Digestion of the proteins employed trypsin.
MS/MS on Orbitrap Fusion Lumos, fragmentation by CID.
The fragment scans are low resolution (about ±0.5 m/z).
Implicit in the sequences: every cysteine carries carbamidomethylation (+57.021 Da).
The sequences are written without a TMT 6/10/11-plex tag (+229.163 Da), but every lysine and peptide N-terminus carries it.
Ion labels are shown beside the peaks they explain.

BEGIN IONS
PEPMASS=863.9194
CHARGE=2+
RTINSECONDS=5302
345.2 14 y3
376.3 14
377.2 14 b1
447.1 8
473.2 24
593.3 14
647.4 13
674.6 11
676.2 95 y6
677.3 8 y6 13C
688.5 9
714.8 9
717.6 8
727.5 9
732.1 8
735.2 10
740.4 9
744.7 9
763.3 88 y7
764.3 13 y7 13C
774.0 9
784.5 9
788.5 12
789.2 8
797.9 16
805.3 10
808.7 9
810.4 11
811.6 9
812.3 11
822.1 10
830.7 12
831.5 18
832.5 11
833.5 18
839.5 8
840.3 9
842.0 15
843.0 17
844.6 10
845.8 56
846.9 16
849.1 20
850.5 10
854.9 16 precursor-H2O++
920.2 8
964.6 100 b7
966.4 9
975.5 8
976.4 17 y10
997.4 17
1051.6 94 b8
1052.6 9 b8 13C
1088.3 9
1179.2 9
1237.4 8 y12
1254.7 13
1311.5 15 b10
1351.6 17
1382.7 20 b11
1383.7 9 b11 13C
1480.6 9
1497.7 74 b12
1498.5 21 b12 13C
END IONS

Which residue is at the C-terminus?
N (asparagine).

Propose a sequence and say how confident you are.
1) FLCTGGVSPYADPN, probability 99%

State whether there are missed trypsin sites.
The peptide contains none.

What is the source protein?
Complement factor B (CFB, P00751), residues 680 to 693.